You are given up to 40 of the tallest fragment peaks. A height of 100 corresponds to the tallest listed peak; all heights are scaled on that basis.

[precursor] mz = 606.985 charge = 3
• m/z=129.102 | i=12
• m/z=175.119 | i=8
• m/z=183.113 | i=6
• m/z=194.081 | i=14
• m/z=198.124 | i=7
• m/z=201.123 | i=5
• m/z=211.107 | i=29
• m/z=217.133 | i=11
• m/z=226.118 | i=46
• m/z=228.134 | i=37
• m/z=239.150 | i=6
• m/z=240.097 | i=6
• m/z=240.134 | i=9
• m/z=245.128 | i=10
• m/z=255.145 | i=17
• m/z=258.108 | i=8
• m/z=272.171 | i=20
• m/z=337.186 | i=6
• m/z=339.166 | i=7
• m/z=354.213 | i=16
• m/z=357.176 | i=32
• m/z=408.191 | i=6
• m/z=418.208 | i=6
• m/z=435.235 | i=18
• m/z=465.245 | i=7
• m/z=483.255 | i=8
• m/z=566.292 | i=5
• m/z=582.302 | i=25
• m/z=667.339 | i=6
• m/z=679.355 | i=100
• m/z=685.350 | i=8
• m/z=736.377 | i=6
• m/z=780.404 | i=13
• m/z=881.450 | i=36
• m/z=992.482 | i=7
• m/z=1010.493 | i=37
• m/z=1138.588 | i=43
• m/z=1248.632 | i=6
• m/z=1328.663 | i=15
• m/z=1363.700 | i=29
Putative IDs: {"VQEVPQKETTPFYPR": 0.99}
Elemental formula: C83H127N21O25
Matched intensity: 86%
Bonds covered: 12 of 14
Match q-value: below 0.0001
From protein: GDP-mannose 4,6-dehydratase (gmd, A0A0B6AW76)
Protein positions: 143-157
Species: Priestia megaterium
Stretches of unproven order: V1-Q2, P5-Q6
Fragment assignments: y5 679.355, internal-PQ 226.118, y9 1138.588, y8 1010.493, b2 228.134, y7 881.450, b3 357.176, y11 1363.700, b2-17 211.107, y4 582.302, y2 272.171, y3 435.235, y2-17 255.145, internal-PQK 354.213, y6 780.404, internal-PF-28 217.133, internal-PF 245.128, y1 175.119, internal-QE 258.108, internal-PQKE 483.255, internal-PQKETT 685.350, b3-18 339.166, internal-PQ-28 198.124, y8-18 992.482, y10-18 1248.632, y3-17 418.208, internal-PFY 408.191, internal-QE-18 240.097

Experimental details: Origin (species): Priestia megaterium NBRC 15308 = ATCC 14581. Proteomic analysis of Priestia megaterium cells on a Q Exactive mass spectrometer. Experimental condition: strain: NBRC 15308 (ATCC 14581). Cleavage enzyme: trypsin. The peptides were measured on Q Exactive.